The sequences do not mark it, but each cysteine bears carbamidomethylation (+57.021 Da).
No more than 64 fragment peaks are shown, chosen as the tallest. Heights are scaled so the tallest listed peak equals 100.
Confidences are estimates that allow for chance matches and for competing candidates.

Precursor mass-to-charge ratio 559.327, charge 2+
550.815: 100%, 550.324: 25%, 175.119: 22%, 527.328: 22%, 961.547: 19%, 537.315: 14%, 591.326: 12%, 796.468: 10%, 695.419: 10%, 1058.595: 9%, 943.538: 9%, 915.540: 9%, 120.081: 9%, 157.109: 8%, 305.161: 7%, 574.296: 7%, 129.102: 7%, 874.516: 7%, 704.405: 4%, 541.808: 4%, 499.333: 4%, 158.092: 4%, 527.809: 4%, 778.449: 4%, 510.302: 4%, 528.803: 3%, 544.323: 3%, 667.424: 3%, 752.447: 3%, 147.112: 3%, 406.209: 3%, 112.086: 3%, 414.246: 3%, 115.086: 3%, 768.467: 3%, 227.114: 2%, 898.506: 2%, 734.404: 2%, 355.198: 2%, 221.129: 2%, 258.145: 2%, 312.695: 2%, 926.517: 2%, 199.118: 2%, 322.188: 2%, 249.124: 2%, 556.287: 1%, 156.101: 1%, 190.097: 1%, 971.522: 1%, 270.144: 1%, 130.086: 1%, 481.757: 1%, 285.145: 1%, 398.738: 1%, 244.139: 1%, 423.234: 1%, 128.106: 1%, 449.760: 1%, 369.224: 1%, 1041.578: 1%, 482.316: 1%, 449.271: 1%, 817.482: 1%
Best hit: RSGLLPATFR [firm]
Modified residues: none
Share of listed intensity explained: 80%
Bond coverage: 8 of 9
Observed mass: 1116.639 Da
Fragment annotation:
- y1, 175.12
- y2, 322.19
- y3, 423.23
- y5, 591.33
- y6, 704.41
- y8, 874.52
- y9, 961.55
- b2, 244.14
- b4, 414.25
- b5, 527.33
- b6^2, 312.70
- b7, 695.42
- b8, 796.47
- b8^2, 398.74
- b9, 943.54
- y1-H2O, 157.11
- y1-NH3, 158.09
- y2-NH3, 305.16
- y3-NH3, 406.21
- y5-NH3, 574.30
- b2-NH3, 227.11
- b5-NH3, 510.30
- b8-H2O, 778.45
- b9-NH3, 926.52
- a5, 499.33
- a7, 667.42
- a8, 768.47
- a9, 915.54
- p-H2O^2, 550.32
- p-NH3^2, 550.82
- int TF-CO, 221.13
- int TF, 249.12
- int SGL, 258.15
- int PAT, 270.14
- imm. R-NH3, 112.09
- imm. F, 120.08

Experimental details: The sample: run type: standard. Fragment ions were generated by HCD. Source: synthetic peptides.